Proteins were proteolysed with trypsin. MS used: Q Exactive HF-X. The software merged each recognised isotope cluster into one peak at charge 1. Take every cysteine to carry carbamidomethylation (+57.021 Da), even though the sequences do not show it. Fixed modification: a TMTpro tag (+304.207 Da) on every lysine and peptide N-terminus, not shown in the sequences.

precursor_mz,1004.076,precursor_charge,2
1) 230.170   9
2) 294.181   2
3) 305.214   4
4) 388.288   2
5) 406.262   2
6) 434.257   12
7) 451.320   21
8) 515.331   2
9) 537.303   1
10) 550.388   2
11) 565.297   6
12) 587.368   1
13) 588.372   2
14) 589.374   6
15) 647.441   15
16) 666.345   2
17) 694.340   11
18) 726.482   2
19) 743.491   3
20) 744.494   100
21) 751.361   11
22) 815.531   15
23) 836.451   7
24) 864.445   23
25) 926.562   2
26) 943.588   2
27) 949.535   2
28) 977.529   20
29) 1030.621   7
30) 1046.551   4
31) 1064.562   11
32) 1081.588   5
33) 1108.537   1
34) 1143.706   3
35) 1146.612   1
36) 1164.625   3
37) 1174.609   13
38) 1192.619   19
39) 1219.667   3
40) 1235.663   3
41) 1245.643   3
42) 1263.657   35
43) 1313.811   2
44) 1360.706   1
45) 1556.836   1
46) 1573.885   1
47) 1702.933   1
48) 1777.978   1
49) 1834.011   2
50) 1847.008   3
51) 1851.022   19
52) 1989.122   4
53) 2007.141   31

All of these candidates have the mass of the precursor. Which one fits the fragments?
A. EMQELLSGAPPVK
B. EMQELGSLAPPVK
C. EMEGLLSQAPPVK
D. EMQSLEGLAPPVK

C
Looking at matched b and y ions, we get 12 for A, 12 for B, 21 for C and 12 for D.

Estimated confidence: almost certain, 99%
Fragment ions: 451.320 -> y1; 550.388 -> y2; 647.441 -> y3; 744.494 -> y4; 815.531 -> y5; 943.588 -> y6; 1030.621 -> y7; 1143.706 -> y8; 1313.811 -> y10; 1573.885 -> y12; 434.257 -> b1; 565.297 -> b2; 694.340 -> b3; 751.361 -> b4; 864.445 -> b5; 977.529 -> b6; 1064.562 -> b7; 1192.619 -> b8; 1263.657 -> b9; 1360.706 -> b10; 1556.836 -> b12; 726.482 -> y4-H2O; 926.562 -> y6-NH3; 1046.551 -> b7-H2O; 1174.609 -> b8-H2O; 1245.643 -> b9-H2O; 406.262 -> a1; 537.303 -> a2; 666.345 -> a3; 836.451 -> a5; 949.535 -> a6; 1164.625 -> a8; 1235.663 -> a9; 2007.141 -> precursor; 294.181 -> int(PPV); 305.214 -> tag ion